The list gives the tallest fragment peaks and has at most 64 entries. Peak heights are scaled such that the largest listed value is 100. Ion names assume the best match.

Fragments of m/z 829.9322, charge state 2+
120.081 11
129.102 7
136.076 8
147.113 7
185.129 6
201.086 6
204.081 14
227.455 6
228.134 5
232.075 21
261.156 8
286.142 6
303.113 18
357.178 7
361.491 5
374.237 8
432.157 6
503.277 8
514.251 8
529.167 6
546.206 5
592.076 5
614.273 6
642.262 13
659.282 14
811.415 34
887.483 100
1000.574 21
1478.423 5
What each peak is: {"129.102": "y1-H2O", "147.113": "y1", "201.086": "int AE", "204.081": "a2", "228.134": "int NL", "232.075": "b2", "261.156": "y3", "286.142": "int PST", "303.113": "b3", "357.178": "int ENL", "374.237": "y4", "432.157": "b4", "503.277": "y5", "514.251": "int PSTVE", "529.167": "b5-NH3", "546.206": "b5", "642.262": "b6-NH3", "659.282": "b6", "887.483": "y9", "1000.574": "y10"}
Candidate peptides:
#1 C[Carbamidomethyl]AAENLIPSTVELGGK (99%)
Modifications: carbamidomethylation on C1
Monoisotopic mass: 1657.8345 Da
Error: +9.2 ppm
Intensity explained: 77%
Bond coverage: 10 of 15
Measured neutral mass: 1657.850 Da

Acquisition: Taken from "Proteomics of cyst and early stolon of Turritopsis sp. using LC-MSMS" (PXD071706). Sample conditions: organism: Turritopsis sp; material: early stolon; treatment: mechanical injury. Peptides were produced with trypsin as the protease. Measured on LTQ Orbitrap (HCD).